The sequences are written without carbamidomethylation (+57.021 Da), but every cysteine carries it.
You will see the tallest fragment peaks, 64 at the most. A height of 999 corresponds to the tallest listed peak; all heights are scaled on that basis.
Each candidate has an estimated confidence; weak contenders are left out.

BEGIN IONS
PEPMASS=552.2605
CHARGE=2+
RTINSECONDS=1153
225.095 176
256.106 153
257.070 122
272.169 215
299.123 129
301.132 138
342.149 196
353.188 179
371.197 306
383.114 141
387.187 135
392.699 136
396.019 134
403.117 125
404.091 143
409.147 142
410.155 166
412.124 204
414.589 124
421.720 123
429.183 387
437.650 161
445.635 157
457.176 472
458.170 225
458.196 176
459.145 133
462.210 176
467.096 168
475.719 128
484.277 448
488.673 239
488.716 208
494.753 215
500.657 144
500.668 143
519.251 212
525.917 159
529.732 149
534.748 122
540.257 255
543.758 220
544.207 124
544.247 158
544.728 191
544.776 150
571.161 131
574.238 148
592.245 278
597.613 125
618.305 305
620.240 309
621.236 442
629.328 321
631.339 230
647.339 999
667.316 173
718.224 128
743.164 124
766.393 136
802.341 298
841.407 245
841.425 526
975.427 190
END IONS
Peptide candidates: {"DFGHYISHK": "99%"}
Monoisotopic mass: 1102.5196 Da
Precursor mass error: -11.9 ppm
Explained intensity: 40%
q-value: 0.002
Precursor neutral mass: 1102.506 Da
Cleavage: one end was not made by the enzyme
Peak annotations: 342.149 = internal FGH | 353.188 = y3-H2O | 371.197 = y3 | 392.699 = y6 2+ | 429.183 = a4 | 457.176 = b4 | 484.277 = y4 | 494.753 = y8 2+ | 543.758 = parent-NH3 2+ | 592.245 = a5 | 620.240 = b5 | 629.328 = y5-H2O | 647.339 = y5 | 766.393 = y6-H2O | 802.341 = b7-H2O | 841.425 = y7

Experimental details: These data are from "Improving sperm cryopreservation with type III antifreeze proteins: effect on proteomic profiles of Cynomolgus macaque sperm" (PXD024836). Recorded for this sample: organism: Macaca fascicularis; material: sperm. Enzyme used for proteolysis: trypsin. Acquisition was done on timsTOF Pro.